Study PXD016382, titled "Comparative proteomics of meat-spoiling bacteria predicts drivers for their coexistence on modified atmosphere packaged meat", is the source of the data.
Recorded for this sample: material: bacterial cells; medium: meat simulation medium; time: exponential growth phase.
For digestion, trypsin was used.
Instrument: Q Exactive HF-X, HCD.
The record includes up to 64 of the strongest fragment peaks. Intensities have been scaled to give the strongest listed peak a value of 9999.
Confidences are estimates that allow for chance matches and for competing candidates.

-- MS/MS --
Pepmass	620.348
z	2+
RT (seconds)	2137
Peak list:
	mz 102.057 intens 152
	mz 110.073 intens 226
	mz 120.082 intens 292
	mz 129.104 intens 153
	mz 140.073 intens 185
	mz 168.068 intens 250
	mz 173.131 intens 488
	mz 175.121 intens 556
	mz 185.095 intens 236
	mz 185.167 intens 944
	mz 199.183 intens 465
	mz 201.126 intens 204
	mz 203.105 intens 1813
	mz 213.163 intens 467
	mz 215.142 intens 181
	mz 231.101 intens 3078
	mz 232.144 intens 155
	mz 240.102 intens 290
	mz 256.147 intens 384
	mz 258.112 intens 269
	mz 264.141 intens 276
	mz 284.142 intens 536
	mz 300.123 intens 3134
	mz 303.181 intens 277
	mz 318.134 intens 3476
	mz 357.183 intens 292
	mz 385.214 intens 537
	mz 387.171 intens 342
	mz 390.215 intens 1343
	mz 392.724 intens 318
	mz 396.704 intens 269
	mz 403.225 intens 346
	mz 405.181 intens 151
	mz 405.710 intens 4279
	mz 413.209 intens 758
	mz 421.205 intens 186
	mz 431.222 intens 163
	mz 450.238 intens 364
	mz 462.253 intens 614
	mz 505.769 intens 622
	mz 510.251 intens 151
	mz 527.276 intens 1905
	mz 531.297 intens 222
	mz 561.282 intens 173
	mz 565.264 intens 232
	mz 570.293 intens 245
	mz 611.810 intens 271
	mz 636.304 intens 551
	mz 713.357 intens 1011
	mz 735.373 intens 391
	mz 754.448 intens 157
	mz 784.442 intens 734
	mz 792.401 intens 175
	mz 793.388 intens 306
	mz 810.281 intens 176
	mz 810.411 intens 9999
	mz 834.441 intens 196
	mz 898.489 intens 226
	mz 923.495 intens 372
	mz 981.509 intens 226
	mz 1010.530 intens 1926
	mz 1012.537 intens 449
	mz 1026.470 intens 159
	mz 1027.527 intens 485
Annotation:
y1: 175.121
y4: 531.297
y7: 784.442
y7++: 392.724
y8: 898.489
y9: 1027.527
b2: 213.163
a2: 185.167
imm. E: 102.057
Best hit: IVENPGVIQDR
Probability: 0.90
Mods: none
Theoretical neutral mass: 1238.6619 Da
Explained intensity: 8%
Backbone bonds with an ion: 5 of 10
Protein match: MarR family transcriptional regulator (MX635_12345, A0AAW8RFD6)
Protein's organism: Carnobacterium divergens
Residues the ladder does not order: I1-V2, P5-V7, I8-D10
Another precursor seems to contribute: TESLPWHSAGR, 2+, precursor 620.81. Ions: b2 231.101, y2 232.144, y3 303.181, b3 318.134, y4 390.215, b4 431.222, y5 527.276, y6 713.357, y7 810.411, y8 923.495, y9 1010.530